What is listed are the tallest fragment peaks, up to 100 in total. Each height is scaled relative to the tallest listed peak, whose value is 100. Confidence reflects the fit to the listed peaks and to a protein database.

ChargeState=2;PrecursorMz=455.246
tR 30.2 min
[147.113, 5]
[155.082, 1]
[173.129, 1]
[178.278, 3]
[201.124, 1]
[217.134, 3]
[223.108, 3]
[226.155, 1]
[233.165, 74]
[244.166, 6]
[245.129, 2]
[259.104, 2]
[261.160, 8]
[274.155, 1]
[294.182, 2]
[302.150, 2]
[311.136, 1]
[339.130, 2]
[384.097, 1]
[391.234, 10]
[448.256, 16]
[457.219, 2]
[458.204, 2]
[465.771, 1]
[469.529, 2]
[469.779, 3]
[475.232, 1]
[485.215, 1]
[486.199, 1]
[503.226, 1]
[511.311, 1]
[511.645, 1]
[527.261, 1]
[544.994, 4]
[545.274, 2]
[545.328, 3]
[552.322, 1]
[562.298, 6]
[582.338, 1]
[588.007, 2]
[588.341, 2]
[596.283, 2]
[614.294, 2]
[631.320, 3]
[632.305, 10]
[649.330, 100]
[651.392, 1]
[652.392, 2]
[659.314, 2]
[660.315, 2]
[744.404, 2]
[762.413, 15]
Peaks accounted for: y1 +K at 147.113; y2 +F at 294.182; y3 +P at 391.234; y4 +G at 448.256; y5 +N at 562.298; y6 +S at 649.330; y7 +I at 762.413; b2 +FI at 261.160; y5-NH3 at 545.274; y6-H2O at 631.320; y6-NH3 at 632.305; y7-H2O at 744.404; a2 at 233.165; internal GP at 155.082; internal IS-CO at 173.129; internal IS at 201.124; internal PF-CO at 217.134; internal PF at 245.129; internal SNG at 259.104; internal GPF at 302.150
Sequence: FISNGPFK
Reliability: 99%
Elemental formula: C44H64N10O11
Calculated mass: 908.4756 Da
Matched intensity: 82%
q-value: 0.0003
Neutral mass: 908.477 Da

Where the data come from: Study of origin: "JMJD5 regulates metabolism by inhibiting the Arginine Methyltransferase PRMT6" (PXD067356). Species in the dataset: Homo sapiens and Mus musculus. Recorded for this sample: genotype: JMJD5 wild type. Proteins were subjected to digestion with trypsin. Mass spectrometer Orbitrap Fusion Lumos, fragmentation HCD.